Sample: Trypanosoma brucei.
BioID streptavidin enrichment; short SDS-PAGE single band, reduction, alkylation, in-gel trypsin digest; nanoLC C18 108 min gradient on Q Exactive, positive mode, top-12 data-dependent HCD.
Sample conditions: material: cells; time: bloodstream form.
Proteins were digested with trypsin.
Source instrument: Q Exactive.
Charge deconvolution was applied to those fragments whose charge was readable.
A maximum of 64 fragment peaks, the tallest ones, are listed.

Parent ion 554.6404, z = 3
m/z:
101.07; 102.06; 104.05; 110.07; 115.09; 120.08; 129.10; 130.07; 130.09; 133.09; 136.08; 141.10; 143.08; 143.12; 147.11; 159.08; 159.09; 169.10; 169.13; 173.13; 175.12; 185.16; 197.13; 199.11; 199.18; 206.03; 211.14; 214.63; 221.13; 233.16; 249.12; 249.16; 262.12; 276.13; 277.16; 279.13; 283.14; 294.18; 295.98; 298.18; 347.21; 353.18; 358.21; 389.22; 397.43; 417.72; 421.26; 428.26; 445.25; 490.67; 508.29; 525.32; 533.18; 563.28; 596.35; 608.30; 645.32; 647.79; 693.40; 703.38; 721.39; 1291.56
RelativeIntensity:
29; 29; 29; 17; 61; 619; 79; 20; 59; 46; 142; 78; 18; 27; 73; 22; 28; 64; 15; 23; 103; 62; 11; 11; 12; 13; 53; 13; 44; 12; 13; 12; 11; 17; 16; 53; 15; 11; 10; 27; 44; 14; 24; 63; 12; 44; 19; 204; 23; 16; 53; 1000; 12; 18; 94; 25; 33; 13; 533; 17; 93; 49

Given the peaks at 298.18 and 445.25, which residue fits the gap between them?
The residue mass of phenylalanine (F) is 147.07, which matches the gap of 147.07.

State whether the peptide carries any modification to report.
None.

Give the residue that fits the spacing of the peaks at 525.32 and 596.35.
Peak-to-peak difference 71.03; matches alanine (A), residue mass 71.04.

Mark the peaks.
120.08 is immonium F, 136.08 is immonium Y, 141.10 is internal PA-CO, 169.10 is internal PA, 175.12 is y_1, 199.11 is internal TP, 211.14 is internal PL, 214.63 is y_4^2, 221.13 is internal FT-CO, 249.12 is internal FT, 249.16 is internal YL-CO, 277.16 is internal YL, 298.18 is b_3, 347.21 is y_7^2, 358.21 is internal PLF, 389.22 is y_8-NH3^2, 428.26 is y_4, 445.25 is b_4, 508.29 is y_5-NH3, 525.32 is y_5, 596.35 is y_6, 693.40 is y_7, 703.38 is b_6-H2O, 721.39 is b_6

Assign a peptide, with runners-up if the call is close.
SPLFYLFTPAPPGVR (0.99)

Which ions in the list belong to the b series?
b3, b4 and b6.

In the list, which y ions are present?
y1, y4, y5, y6 and y7.

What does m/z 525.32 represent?
The ion observed at m/z 525.32 is y_5. It represents the last 5 residues (PPGVR), charge 1+.

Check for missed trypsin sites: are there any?
Zero.